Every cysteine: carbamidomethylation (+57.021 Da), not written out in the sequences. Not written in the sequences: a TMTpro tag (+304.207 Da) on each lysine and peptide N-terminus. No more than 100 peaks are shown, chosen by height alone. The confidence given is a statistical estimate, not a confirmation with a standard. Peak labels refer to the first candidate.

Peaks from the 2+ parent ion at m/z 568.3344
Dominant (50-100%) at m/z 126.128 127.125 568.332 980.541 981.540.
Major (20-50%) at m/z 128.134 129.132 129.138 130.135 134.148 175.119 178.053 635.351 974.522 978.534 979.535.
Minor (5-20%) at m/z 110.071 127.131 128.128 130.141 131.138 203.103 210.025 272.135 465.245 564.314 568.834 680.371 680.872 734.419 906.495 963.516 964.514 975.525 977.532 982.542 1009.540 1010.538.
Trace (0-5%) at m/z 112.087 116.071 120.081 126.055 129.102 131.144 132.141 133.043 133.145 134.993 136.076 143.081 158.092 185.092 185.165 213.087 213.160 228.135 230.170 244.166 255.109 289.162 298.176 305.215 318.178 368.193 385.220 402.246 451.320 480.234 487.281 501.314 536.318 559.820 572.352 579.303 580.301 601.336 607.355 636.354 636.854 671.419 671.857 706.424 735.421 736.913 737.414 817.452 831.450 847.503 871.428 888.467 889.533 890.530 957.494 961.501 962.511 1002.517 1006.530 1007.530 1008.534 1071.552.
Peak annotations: y1 +R at 175.12, y2 +N at 289.16, y3 +L at 402.25, y4 +V at 501.31, y5 +A at 572.35, y6 +V at 671.42, b1 +C at 465.25, b2 +V at 564.31, b3 +A at 635.35, b4 +V at 734.42, b5 +L at 847.50, y1-NH3 at 158.09, y2-NH3 at 272.14, y3-NH3 at 385.22, a2 at 536.32, a3 at 607.36, a4 at 706.42, precursor-NH3++ at 559.82, precursor++ at 568.33, immonium R-NH3 at 112.09, immonium C(cam) at 133.04, intact tag at 305.22, reporter at 126.13, reporter at 127.13, reporter at 127.13, reporter at 128.13, reporter at 128.13, reporter at 129.13, reporter at 129.14, reporter at 130.14, reporter at 130.14, reporter at 131.14, reporter at 131.14, reporter at 132.14, reporter at 133.15, reporter at 134.15, precursor++ M+1 at 568.83, b3 M+1 at 636.35, b4 M+1 at 735.42
Call: CVAVLNR 99%
Modified residues: only the fixed ones; Elemental formula: C42[13C]7H87N13[15N]2O13S; Calculated monoisotopic mass: 1134.6504 Da; Precursor mass error: +3.4 ppm; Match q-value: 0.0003; From protein: DnaJ heat shock protein family (Hsp40) member C13 (Dnajc13, D4AFX7); Position in protein: 1461-1467; Species: Mus musculus

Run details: Organisms in this study: Acyrthosiphon pisum and Mus musculus. The study introduces SDC-ACE, an enrichment method for S-palmitoylated peptides based on their co-precipitation with sodium deoxycholate under acidic conditions. It is applied to mouse brain, to six mouse tissues compared by TMTpro labelling, and to brains of diabetic db/db mice versus wild type. Conditions of this sample: material: tissue membrane protein fraction (pooled TMT mix of six tissues); tmt channels: kidney, heart, brain, liver, brown adipose tissue, white adipose tissue (2 replicates each), tissue mixture; extract: SDC-ACE enriched de-palmitoylated peptides; method: TMTpro labelling, high pH RP fractionation, Orbitrap Exploris 480, HCD; fraction: high pH fraction 05. The sample was digested using trypsin. MS/MS fragmentation: HCD.